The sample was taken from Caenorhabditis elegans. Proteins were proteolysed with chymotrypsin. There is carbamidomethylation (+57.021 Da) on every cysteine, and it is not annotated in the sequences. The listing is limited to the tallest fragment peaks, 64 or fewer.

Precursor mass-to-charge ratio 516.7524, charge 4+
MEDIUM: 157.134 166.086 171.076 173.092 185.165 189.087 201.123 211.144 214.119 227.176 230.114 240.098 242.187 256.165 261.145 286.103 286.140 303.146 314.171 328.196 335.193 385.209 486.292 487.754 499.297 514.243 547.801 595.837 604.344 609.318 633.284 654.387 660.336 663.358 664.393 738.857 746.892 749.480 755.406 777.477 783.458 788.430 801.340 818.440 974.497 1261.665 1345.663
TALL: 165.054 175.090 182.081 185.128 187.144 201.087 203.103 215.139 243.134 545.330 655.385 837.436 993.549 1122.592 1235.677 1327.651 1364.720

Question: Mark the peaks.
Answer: 182.08 y1, 664.39 b5, 777.48 b6, 993.55 b8, 1122.59 b9, 1235.68 b10, 1364.72 b11, 746.89 b12^2, 749.48 a6

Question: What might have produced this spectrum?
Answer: KRIEHITDEIEQSTSDY, 0.99

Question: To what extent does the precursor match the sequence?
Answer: Error in ppm: -0.1 (calculated m/z 516.7525).